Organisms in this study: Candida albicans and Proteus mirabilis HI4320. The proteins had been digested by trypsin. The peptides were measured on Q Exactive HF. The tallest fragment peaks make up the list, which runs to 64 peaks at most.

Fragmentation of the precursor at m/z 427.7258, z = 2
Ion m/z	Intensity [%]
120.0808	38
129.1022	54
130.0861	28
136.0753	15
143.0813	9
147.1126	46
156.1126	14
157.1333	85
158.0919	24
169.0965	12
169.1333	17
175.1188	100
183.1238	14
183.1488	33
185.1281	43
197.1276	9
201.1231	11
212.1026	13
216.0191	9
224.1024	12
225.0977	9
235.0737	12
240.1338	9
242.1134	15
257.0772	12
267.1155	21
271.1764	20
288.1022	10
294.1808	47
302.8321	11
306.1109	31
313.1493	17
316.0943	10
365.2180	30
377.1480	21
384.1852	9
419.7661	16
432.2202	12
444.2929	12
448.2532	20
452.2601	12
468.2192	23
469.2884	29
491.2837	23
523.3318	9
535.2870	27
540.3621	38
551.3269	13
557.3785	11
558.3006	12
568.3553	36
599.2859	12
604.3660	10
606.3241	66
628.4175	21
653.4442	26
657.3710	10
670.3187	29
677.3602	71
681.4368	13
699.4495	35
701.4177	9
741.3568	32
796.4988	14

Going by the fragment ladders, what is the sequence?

A precursor at m/z 427.7258 with charge 2+ means a neutral mass of 853.437 Da.

The y series goes from the C-terminus, and its starting value is water plus a proton (19.018):
y1 147.1126: +128.0948 = K
y2 294.1808: +147.0682 = F
y3 365.2180: +71.0372 = A
y5 599.2859: +234.0679 = a gap consistent with M(+15.99) + S
y6 670.3187: +71.0328 = A
y7 741.3568: +71.0381 = A
Intact peptide (MH+) less the final y ion: 113.09 = L/I

Result: LAA{234.0679}AFK, incomplete where a mass is shown. Each L may be isoleucine.

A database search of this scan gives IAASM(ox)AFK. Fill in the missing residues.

234.0679 Da is SM(ox), whose residues add up to 234.067.
Calculated mass 853.437 Da; observed 853.437 Da.

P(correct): 99%
Peaks accounted for:
120.0808,immonium F
129.1022,y1-H2O
130.0861,y1-NH3
147.1126,y1
157.1333,a2
185.1281,b2
288.1022,ASM(ox)-H2O internal
294.1808,y2
306.1109,ASM(ox) internal
365.2180,y3
377.1480,AASM(ox) internal
448.2532,y4-CH4SO
535.2870,y5-CH4SO
599.2859,y5
606.3241,y6-CH4SO
670.3187,y6
677.3602,y7-CH4SO
741.3568,y7
Likely also present: KDSHLPISGSIK/3 at m/z 427.91, with b4 468.2192, y5 491.2837, y6 604.3660, y7 701.4177